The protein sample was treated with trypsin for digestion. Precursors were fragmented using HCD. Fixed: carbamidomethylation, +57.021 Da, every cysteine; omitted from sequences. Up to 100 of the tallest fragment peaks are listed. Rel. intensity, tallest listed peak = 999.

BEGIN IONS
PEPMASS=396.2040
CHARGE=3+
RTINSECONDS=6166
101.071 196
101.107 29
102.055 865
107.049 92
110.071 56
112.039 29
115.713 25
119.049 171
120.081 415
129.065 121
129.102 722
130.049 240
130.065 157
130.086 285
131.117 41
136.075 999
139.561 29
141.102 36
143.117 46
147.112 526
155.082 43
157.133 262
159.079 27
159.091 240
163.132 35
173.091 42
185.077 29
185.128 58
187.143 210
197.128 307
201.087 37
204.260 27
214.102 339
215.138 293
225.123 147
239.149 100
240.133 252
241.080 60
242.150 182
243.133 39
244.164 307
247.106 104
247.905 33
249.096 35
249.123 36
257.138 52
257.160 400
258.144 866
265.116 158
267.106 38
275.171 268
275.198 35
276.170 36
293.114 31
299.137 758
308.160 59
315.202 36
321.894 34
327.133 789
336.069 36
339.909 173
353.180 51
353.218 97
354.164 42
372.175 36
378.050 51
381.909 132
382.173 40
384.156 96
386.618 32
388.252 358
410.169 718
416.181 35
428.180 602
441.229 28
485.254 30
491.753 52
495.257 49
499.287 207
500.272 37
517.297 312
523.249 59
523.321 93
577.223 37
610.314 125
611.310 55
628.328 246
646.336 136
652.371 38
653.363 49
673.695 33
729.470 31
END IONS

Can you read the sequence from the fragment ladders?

The precursor at m/z 396.2040 with charge 3+ has a neutral mass of 1185.590 Da.

Reading the y ions from the C-terminus, with water plus a proton (19.018) as the start:
y1 147.112: +128.094 = K
y2 275.171: +128.059 = Q
y3 388.252: +113.081 = L/I
y4 517.297: +129.045 = E
y5 646.336: +129.039 = E
Spacing between the final y ion and MH+: 540.26 = a stretch that the mass alone does not identify

b ladder, read from the N-terminal end, beginning with a proton (1.007):
b2 327.133: +326.126 = perhaps Y + Y
b3 428.180: +101.047 = T

Across the two ladders, b 428.180 to the complement of y 646.336: 113.09 = L/I

Result: <326.126>TLEELQK, incomplete where a mass is shown. Any L could be I.

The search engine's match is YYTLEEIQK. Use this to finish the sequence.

326.126 Da is YY, whose residues add up to 326.127.
The peptide's calculated mass is 1185.592 Da.

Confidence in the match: secure
Peaks accounted for:
y(1) 147.11
y(2) 275.17
y(3) 388.25
y(4) 517.30
y(5) 646.34
b(2) 327.13
b(3) 428.18
y(1)-H2O 129.10
y(1)-NH3 130.09
y(2)-H2O 257.16
y(2)-NH3 258.14
y(4)-H2O 499.29
y(4)-NH3 500.27
y(5)-H2O 628.33
b(3)-H2O 410.17
b(4)-H2O 523.25
a(2) 299.14
int. TL-CO 187.14
int. TL-H2O 197.13
int. TL 215.14
int. LE-H2O 225.12
int. IQ 242.15
int. LE 243.13
int. YT-H2O 247.11
int. YT 265.12
int. LEE-H2O 354.16
int. LEE 372.18
Imm-Q 101.07
Imm-K 101.11
Imm-E 102.06
Imm-Y 136.08